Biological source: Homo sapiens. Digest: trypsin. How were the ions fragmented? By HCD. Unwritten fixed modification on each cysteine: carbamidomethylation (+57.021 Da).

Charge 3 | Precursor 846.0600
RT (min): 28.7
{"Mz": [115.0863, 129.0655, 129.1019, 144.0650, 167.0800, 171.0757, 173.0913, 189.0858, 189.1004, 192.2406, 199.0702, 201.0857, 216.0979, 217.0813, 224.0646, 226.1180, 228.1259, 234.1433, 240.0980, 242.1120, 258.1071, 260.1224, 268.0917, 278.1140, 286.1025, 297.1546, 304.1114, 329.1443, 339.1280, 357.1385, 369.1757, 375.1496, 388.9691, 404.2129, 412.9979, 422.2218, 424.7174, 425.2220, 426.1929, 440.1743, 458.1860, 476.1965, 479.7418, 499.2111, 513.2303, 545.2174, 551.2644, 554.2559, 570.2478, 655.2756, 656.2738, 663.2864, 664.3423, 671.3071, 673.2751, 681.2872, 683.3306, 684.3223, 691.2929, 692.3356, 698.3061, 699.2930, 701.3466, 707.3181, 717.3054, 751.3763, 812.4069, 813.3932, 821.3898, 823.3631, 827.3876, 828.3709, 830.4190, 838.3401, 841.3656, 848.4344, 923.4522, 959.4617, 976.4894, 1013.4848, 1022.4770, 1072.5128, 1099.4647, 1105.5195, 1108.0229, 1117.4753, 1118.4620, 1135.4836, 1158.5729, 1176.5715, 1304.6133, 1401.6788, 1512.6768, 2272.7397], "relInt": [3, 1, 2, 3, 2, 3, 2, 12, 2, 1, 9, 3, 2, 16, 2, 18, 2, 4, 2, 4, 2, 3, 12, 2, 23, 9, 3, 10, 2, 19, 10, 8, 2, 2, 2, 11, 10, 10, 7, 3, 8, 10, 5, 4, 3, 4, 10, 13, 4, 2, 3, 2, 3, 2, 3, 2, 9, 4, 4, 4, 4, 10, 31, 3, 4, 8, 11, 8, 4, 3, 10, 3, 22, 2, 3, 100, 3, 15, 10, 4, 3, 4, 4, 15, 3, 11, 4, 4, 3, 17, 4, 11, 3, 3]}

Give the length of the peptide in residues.
Length: 25 residues.

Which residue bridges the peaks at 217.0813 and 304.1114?
The residue matching the gap of 87.0301 is serine (S), residue mass 87.0320.

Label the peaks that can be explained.
234.1433 = y2; 422.2218 = y4; 551.2644 = y5; 664.3423 = y6; 751.3763 = y7; 848.4344 = y8; 424.7174 = y8^2; 976.4894 = y9; 1105.5195 = y10; 1176.5715 = y11; 1304.6133 = y12; 1401.6788 = y13; 701.3466 = y13^2; 923.4522 = y18^2; 217.0813 = b2; 304.1114 = b3; 375.1496 = b4; 476.1965 = b5; 691.2929 = b7; 1135.4836 = b12; 129.1019 = y1-H2O; 404.2129 = y4-H2O; 830.4190 = y8-H2O; 959.4617 = y9-NH3; 479.7418 = y9-H2O^2; 1158.5729 = y11-H2O; 692.3356 = y13-H2O^2; 821.3898 = y16-H2O^2; 1022.4770 = y20-NH3^2; 1072.5128 = y21-H2O^2; 1108.0229 = y22-H2O^2; 199.0702 = b2-H2O; 286.1025 = b3-H2O; 357.1385 = b4-H2O; 458.1860 = b5-H2O; 545.2174 = b6-H2O; 673.2751 = b7-H2O; 1117.4753 = b12-H2O; 1118.4620 = b12-NH3; 189.0858 = a2; 663.2864 = a7; 173.0913 = int(AT); 201.0857 = int(AE); 216.0979 = int(SQ); 226.1180 = int(PQ); 240.0980 = int(EQ-H2O); 242.1120 = int(GSP); 258.1071 = int(EQ); 260.1224 = int(TSA); 297.1546 = int(PQA); 329.1443 = int(QAE); 426.1929 = int(PQAE); 554.2559 = int(PQAEQ); 425.2220 = y8^2+i

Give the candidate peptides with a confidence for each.
DTSATSQSVNGSPQAEQPSLESTSK (0.99)

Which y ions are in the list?
y2, y4, y5, y6, y7, y8, y9, y10, y11, y12, y13 and y18.